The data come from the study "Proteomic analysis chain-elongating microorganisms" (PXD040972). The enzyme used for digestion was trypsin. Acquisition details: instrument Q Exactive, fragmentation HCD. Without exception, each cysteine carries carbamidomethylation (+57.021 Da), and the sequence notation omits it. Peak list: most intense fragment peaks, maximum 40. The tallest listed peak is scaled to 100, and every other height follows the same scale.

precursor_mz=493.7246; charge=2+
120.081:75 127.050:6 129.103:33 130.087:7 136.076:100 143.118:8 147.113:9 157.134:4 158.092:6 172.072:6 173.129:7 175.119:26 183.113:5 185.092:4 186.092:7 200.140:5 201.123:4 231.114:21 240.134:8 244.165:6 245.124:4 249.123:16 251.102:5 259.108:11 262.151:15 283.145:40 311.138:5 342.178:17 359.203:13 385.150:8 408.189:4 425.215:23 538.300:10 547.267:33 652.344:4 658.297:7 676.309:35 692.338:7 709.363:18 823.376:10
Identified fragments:
y1 +R 175.119
y2 +S 262.151
y3 +P 359.203
y5 +GM 547.267
y6 +E 676.309
y7 +F 823.376
b2 +YF 311.138
y1-17 158.092
y2-17 245.124
y3-17 342.178
y6-18 658.297
a2 283.145
int PS 185.092
imm F 120.081
imm Y 136.076
Candidate sequences:
  YFEGMPSR - 0.99
Molecular formula: C44H63N11O13S | Calculated mass: 985.4328 Da | Precursor mass error: +1.9 ppm | Matched intensity: 62% | Backbone bonds with an ion: 6 of 7